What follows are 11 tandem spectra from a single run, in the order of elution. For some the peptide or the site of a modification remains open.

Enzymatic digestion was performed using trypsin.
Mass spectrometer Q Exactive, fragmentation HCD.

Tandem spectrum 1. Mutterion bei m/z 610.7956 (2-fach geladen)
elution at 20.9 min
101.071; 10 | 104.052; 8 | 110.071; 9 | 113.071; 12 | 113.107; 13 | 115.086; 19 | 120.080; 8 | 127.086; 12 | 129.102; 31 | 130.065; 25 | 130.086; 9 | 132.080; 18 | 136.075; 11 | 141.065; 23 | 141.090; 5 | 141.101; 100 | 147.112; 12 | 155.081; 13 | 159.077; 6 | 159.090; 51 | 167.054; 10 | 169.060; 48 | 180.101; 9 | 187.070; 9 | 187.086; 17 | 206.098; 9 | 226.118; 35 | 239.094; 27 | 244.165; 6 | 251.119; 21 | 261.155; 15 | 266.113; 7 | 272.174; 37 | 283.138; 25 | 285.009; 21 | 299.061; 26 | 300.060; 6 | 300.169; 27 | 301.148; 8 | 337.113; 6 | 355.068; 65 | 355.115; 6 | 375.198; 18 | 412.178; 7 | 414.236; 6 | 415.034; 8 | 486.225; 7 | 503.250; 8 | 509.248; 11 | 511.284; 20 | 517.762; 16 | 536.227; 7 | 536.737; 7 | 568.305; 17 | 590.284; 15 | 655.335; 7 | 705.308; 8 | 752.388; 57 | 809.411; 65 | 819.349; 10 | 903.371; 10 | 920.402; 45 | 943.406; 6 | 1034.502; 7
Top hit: IWTNDSQNGGK picked at isotope +1
Match confidence: fairly high
Order not fixed by the main ion series: I1-W2
Peak identities: 101.071 -> immonium Q; 129.102 -> y1-H2O; 130.086 -> y1-NH3; 147.112 -> y1; 159.090 -> immonium W; 261.155 -> y3; 272.174 -> a2; 300.169 -> b2; 375.198 -> y4; 486.225 -> y5-NH3; 503.250 -> y5; 590.284 -> y6; 705.308 -> y7; 819.349 -> y8; 903.371 -> y9-NH3; 920.402 -> y9

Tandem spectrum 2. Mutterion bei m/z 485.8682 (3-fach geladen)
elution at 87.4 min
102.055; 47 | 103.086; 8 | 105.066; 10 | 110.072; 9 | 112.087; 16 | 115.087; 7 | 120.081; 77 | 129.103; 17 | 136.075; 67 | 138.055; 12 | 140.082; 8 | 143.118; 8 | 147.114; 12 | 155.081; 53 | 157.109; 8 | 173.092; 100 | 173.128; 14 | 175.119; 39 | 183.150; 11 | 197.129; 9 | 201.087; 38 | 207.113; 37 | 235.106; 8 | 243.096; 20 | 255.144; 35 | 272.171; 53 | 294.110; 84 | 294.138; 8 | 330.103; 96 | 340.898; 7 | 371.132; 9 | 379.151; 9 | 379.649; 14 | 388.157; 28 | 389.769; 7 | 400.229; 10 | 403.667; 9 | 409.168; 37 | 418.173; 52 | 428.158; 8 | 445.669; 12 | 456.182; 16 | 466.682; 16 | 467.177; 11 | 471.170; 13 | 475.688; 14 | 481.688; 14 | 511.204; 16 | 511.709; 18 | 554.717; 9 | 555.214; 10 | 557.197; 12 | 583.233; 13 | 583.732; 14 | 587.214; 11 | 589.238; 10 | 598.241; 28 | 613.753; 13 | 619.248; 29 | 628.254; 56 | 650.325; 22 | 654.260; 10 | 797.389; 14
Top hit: AESFADFYSQPR plus a potassium ion in place of a proton (+37.956 Da), site not determined
Match confidence: fairly high
Peak identities: 102.055 -> immonium E; 112.087 -> immonium R-NH3; 120.081 -> immonium F; 136.075 -> immonium Y; 157.109 -> y1-H2O; 173.092 -> a2; 175.119 -> y1; 201.087 -> b2; 207.113 -> internal SF-CO; 235.106 -> internal SF; 255.144 -> y2-NH3; 272.171 -> y2; 400.229 -> y3; 466.682 -> y7-H2O^2+; 467.177 -> y7-NH3^2+; 475.688 -> y7^2+; 511.204 -> y8^2+; 511.709 -> y8^2+ iso1; 619.248 -> y10-H2O^2+; 628.254 -> y10^2+; 650.325 -> y5; 797.389 -> y6

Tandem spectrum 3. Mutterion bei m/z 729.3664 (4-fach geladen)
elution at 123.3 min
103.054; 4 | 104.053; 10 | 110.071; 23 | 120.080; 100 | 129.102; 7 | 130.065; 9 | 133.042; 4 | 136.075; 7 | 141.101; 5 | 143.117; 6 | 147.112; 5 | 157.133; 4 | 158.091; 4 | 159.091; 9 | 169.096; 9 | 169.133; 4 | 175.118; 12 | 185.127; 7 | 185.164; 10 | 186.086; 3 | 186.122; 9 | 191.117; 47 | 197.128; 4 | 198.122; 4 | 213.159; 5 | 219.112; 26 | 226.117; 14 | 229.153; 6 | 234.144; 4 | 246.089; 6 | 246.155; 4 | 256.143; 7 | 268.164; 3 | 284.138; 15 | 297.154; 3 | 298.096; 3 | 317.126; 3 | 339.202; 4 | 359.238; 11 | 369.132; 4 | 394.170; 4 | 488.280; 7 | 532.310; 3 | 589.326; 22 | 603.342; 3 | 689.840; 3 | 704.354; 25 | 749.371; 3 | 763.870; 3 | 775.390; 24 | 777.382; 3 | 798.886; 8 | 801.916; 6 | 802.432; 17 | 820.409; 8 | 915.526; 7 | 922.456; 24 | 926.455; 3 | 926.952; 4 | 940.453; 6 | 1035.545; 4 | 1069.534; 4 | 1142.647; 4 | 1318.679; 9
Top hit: AFMNAGK(cam)PVAAIC(cam)HAPWIFADTEIAR
Match confidence: very low
Peak identities: 104.053 -> immonium M; 110.071 -> immonium H; 120.080 -> immonium F; 133.042 -> immonium C(cam); 141.101 -> internal AP-CO; 157.133 -> internal AI-CO; 158.091 -> y1-NH3; 159.091 -> immonium W; 169.096 -> internal AP; 169.133 -> internal PV-CO; 175.118 -> y1; 185.127 -> internal AI; 186.086 -> internal NA; 191.117 -> a2; 197.128 -> internal PV; 219.112 -> b2; 246.089 -> internal MN; 246.155 -> y2; 256.143 -> internal PW-CO; 268.164 -> internal PVA; 284.138 -> internal PW; 298.096 -> internal C(cam)H; 317.126 -> internal MNA; 339.202 -> internal PVAA; 359.238 -> y3; 369.132 -> internal C(cam)HA; 488.280 -> y4; 589.326 -> y5; 704.354 -> y6; 775.390 -> y7; 798.886 -> b15^2+; 922.456 -> y8; 926.952 -> y16-H2O^2+; 940.453 -> b17^2+; 1035.545 -> y9; 1069.534 -> y19^2+; 1318.679 -> y11

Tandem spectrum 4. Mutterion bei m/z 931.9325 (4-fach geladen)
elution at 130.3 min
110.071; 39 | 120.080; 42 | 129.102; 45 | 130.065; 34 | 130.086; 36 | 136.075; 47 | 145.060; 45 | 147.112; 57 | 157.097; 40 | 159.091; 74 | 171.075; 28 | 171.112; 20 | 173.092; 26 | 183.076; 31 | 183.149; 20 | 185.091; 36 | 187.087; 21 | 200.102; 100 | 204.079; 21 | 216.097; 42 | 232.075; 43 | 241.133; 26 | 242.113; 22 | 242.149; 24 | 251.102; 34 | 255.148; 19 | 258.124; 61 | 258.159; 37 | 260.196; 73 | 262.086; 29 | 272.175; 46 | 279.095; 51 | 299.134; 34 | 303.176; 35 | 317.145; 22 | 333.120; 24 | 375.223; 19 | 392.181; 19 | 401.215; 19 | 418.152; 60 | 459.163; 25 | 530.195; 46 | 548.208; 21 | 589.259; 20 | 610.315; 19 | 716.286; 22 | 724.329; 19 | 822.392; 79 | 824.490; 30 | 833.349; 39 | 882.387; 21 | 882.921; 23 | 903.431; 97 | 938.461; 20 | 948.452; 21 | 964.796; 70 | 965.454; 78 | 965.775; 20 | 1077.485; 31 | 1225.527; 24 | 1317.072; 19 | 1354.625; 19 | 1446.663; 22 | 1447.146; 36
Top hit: SGATC(cam)AWVPSPTGATLHAMHYHETNVMDVLDN(deam)IK
Match confidence: fairly high
Order not fixed by the main ion series: S1-G2, C5-A6, W7-V8, P9-S10, P11-D31
Peak identities: 110.071 -> immonium H; 129.102 -> y1-H2O; 130.086 -> y1-NH3; 136.075 -> immonium Y; 145.060 -> b2; 147.112 -> y1; 159.091 -> immonium W; 216.097 -> b3; 260.196 -> y2; 299.134 -> b4-H2O; 317.145 -> b4; 333.120 -> internal ATC(cam); 375.223 -> y3; 418.152 -> internal C(cam)AW; 459.163 -> b5-H2O; 530.195 -> b6-H2O; 548.208 -> b6; 716.286 -> b7-H2O; 833.349 -> b8; 903.431 -> y24^3+; 964.796 -> y26^3+; 1354.625 -> y24^2+

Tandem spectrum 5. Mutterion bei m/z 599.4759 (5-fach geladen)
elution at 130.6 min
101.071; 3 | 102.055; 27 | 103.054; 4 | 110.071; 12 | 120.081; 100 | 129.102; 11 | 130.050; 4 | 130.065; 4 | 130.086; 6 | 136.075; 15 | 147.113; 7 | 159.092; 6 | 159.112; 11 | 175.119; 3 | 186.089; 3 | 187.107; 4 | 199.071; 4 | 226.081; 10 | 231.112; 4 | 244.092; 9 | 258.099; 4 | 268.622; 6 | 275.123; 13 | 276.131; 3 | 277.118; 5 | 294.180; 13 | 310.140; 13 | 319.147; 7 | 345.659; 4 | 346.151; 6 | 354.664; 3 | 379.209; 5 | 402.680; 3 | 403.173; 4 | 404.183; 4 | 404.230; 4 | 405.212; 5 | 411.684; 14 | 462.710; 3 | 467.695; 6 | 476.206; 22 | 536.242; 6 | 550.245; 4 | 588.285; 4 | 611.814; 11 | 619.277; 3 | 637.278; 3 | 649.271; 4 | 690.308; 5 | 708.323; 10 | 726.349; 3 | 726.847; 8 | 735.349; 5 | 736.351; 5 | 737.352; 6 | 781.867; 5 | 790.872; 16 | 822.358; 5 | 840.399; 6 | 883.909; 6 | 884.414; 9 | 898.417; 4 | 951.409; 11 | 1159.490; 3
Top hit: HHFNTANDFESVENDLRNDWEQFK picked at isotope +1
Match confidence: medium
Not ruled out: HHFNTANDFESVEN(deam)DLRNDWEQFK [very low]; HHFNTANDFESVENDLRN(deam)DWEQFK [very low]
Peak identities, assuming the first: 101.071 -> immonium Q; 102.055 -> immonium E; 110.071 -> immonium H; 120.081 -> immonium F; 129.102 -> y1-H2O; 130.086 -> y1-NH3; 147.113 -> y1; 159.092 -> immonium W; 159.112 -> internal SV-CO; 186.089 -> internal AN; 187.107 -> internal SV; 226.081 -> internal EN-H2O; 244.092 -> internal EN; 268.622 -> b4^2+; 275.123 -> b2; 277.118 -> internal FE; 294.180 -> y2; 310.140 -> b5-H2O^2+; 319.147 -> b5^2+; 345.659 -> b6-H2O^2+; 346.151 -> b6-NH3^2+; 354.664 -> b6^2+; 402.680 -> b7-H2O^2+; 403.173 -> b7-NH3^2+; 404.183 -> b3-H2O; 404.230 -> y3-H2O; 405.212 -> y3-NH3; 411.684 -> b7^2+; 536.242 -> b4; 619.277 -> b5-H2O; 637.278 -> b5; 690.308 -> b6-H2O; 708.323 -> b6; 737.352 -> y5; 822.358 -> b7

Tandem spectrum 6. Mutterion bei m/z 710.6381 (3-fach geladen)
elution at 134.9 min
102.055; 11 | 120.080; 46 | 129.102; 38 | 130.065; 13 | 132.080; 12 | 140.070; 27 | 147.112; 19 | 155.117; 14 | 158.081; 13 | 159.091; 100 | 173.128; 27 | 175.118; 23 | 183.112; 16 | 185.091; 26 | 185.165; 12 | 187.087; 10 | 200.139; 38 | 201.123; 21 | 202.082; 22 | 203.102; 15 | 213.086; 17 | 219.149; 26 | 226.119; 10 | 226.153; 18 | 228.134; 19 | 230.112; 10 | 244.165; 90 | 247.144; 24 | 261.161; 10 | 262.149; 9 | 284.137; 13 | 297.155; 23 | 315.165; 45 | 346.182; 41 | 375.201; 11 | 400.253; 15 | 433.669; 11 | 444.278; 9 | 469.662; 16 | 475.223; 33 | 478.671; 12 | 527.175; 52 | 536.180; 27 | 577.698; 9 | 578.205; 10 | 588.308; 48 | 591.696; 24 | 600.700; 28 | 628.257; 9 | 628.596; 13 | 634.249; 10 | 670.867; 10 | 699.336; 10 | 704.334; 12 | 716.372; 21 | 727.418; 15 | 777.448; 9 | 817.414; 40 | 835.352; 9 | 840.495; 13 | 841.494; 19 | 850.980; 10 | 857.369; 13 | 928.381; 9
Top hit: ETWGDLTDDEITQLEGNR plus a calcium ion in place of two protons (+37.947 Da), site not determined
Match confidence: low
Peak identities: 102.055 -> a1; 159.091 -> immonium W; 175.118 -> y1; 203.102 -> a2; 213.086 -> b2-H2O; 346.182 -> y3; 475.223 -> y4; 588.308 -> y5; 699.336 -> y6-NH3; 716.372 -> y6; 817.414 -> y7; 857.369 -> y15^2+

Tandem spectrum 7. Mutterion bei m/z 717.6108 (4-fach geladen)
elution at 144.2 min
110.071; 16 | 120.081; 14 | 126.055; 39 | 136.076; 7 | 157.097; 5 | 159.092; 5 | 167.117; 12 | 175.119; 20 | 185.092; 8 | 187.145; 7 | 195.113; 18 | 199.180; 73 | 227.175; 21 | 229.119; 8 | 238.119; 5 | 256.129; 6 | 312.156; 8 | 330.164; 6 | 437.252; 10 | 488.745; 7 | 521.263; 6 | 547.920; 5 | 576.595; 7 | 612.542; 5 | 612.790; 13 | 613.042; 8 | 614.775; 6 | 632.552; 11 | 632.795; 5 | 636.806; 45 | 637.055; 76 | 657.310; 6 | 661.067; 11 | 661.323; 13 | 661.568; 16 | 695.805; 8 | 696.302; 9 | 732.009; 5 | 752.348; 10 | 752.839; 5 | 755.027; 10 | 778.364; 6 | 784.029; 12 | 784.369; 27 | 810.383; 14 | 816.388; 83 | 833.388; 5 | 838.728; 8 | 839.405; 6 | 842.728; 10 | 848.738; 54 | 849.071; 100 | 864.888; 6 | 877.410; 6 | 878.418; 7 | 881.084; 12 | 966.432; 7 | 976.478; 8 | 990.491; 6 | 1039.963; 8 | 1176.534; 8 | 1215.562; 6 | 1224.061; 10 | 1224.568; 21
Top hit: none found

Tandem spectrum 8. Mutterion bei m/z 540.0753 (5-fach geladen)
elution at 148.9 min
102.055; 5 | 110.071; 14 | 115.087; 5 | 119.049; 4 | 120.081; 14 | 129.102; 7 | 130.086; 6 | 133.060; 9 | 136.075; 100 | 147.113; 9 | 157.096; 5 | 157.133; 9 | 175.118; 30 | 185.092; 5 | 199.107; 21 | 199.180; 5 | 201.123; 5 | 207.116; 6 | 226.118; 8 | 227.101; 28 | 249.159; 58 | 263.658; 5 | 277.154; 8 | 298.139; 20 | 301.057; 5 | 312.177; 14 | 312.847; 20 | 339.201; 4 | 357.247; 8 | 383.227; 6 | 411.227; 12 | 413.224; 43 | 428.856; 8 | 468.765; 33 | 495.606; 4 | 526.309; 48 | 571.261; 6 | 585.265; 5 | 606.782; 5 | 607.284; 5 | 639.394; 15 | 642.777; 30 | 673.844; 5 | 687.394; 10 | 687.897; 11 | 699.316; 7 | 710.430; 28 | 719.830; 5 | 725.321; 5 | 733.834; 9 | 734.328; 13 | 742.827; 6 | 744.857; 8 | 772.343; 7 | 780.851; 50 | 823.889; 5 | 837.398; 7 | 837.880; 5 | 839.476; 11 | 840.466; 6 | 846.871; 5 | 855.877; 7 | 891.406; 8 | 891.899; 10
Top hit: YLPQLLEHIENGDLSPEAIITHR and a potassium ion in place of a proton (+37.956 Da), position not fixed by the fragments
Match confidence: fairly high
Peak identities: 102.055 -> immonium E; 110.071 -> immonium H; 136.075 -> immonium Y; 157.096 -> internal SP-CO; 175.118 -> y1; 185.092 -> internal SP; 199.107 -> internal PE-CO; 201.123 -> internal LS; 207.116 -> y3^2+; 226.118 -> internal PQ; 227.101 -> internal PE; 249.159 -> a2; 263.658 -> y4^2+; 277.154 -> b2; 298.139 -> internal PEA; 312.177 -> y2; 312.847 -> y8^3+; 339.201 -> internal LPQ; 413.224 -> y3; 468.765 -> y8^2+; 526.309 -> y4; 639.394 -> y5; 710.430 -> y6; 772.343 -> b13-NH3^2+; 780.851 -> b13^2+; 837.398 -> b14^2+; 839.476 -> y7

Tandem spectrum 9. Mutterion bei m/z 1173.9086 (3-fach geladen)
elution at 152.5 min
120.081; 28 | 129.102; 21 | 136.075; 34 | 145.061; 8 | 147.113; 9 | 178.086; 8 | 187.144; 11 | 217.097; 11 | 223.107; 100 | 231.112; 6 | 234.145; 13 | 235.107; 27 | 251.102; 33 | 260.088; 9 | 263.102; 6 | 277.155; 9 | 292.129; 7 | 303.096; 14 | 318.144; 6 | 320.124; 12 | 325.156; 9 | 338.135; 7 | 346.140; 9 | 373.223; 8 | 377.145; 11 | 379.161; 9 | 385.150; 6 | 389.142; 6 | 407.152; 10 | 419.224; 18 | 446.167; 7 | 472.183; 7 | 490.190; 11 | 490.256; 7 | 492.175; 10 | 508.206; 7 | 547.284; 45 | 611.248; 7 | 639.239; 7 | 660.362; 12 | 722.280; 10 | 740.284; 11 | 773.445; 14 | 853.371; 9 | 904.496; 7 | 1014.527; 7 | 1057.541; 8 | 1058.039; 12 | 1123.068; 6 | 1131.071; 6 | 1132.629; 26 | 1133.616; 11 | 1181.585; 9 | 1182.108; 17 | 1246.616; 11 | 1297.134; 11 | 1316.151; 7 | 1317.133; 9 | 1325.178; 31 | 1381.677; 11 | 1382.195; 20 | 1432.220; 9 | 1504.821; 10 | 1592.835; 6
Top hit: SYSGNFTIGTETFSGYTN(deam)SPFKPYVLIGAGQSK
Match confidence: fairly high
Order not fixed by the main ion series: S1-Y2, G4-T7, I8-G9, T12-F13, G15-Y16, T17-K22, P23-V25, G30-Q31
Peak identities: 120.081 -> immonium F; 129.102 -> y1-H2O; 136.075 -> immonium Y; 145.061 -> internal SG; 147.113 -> y1; 217.097 -> internal FS-H2O; 223.107 -> a2; 234.145 -> y2; 235.107 -> internal FS; 251.102 -> b2; 292.129 -> internal FSG; 320.124 -> b3-H2O; 338.135 -> b3; 373.223 -> internal PFK; 377.145 -> b4-H2O; 419.224 -> y4; 490.256 -> y5; 492.175 -> b5-NH3; 547.284 -> y6; 639.239 -> b6-NH3; 660.362 -> y7; 740.284 -> b7-NH3; 773.445 -> y8; 853.371 -> b8-NH3; 904.496 -> y17^2+; 1014.527 -> y19^2+; 1058.039 -> y20^2+; 1123.068 -> y21-NH3^2+; 1132.629 -> y11; 1182.108 -> y22^2+; 1246.616 -> y23^2+; 1297.134 -> y24^2+; 1317.133 -> y25-NH3^2+; 1382.195 -> y26^2+

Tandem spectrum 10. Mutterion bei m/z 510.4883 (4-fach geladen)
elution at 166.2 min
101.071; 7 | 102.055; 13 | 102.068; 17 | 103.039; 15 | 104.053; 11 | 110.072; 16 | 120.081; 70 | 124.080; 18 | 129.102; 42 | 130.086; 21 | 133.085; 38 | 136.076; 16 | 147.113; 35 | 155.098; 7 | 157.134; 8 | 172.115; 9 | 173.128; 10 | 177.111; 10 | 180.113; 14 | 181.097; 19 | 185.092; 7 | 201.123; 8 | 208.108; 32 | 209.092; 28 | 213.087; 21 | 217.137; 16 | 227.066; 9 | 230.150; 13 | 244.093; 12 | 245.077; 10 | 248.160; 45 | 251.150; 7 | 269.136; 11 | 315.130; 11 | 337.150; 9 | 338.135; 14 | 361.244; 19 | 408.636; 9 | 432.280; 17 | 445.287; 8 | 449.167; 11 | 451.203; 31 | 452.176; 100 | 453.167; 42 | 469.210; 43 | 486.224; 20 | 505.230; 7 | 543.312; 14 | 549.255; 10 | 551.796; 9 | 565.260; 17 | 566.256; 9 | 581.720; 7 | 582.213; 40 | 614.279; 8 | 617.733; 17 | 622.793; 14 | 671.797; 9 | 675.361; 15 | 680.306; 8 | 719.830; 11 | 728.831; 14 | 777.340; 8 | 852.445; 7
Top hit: QPEDIPDFAEAIDQALTK, carrying a potassium ion in place of a proton (+37.956 Da) at an undetermined site
Match confidence: fairly high
Peak identities: 101.071 -> a1; 102.055 -> immonium E; 120.081 -> immonium F; 129.102 -> y1-H2O; 130.086 -> y1-NH3; 147.113 -> y1; 185.092 -> internal PD-CO; 208.108 -> b2-H2O; 209.092 -> b2-NH3; 213.087 -> internal PD; 230.150 -> y2-H2O; 244.093 -> internal DQ; 248.160 -> y2; 337.150 -> b3-H2O; 338.135 -> b3-NH3; 361.244 -> y3; 432.280 -> y4; 452.176 -> b4-H2O; 453.167 -> b4-NH3; 505.230 -> y9-NH3^2+; 543.312 -> y5-NH3; 549.255 -> y10^2+; 565.260 -> b5-H2O; 566.256 -> b5-NH3; 614.279 -> y11-NH3^2+; 622.793 -> y11^2+; 671.797 -> y12-NH3^2+; 675.361 -> y6; 680.306 -> y12^2+; 719.830 -> y13-H2O^2+; 728.831 -> y13^2+; 777.340 -> b7-H2O

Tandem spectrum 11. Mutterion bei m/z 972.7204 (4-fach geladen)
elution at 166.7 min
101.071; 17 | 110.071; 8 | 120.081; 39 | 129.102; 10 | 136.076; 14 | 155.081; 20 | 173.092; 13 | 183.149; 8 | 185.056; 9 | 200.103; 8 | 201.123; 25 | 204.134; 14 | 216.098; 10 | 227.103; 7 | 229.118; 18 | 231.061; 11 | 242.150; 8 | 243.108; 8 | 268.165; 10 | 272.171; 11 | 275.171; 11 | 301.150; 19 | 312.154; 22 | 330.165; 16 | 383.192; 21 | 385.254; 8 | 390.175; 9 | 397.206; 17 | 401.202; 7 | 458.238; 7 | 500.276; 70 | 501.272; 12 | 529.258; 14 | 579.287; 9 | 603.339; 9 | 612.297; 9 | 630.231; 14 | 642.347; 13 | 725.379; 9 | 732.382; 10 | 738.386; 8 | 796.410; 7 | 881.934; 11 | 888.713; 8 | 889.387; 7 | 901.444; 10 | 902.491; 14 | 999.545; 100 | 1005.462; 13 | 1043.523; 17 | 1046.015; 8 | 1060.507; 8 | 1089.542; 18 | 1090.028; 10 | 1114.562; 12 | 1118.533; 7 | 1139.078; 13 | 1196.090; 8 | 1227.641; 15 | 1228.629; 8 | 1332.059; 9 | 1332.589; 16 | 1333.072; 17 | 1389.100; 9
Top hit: DDEGNVIDQSPEGQPLAYLHGYQNIIPGLESQLAGK plus a sodium ion in place of a proton (+21.982 Da), site not determined
Match confidence: low
Peak identities: 101.071 -> immonium Q; 110.071 -> immonium H; 129.102 -> y1-H2O; 136.076 -> immonium Y; 204.134 -> y2; 231.061 -> b2; 242.150 -> internal LAG; 268.165 -> internal IPG; 275.171 -> y3; 312.154 -> internal LES-H2O; 330.165 -> internal LES; 397.206 -> internal PGLE; 500.276 -> y10^2+; 603.339 -> y6; 612.297 -> internal PGLESQ; 630.231 -> b6; 732.382 -> y7; 902.491 -> y9; 999.545 -> y10; 1332.059 -> b24^2+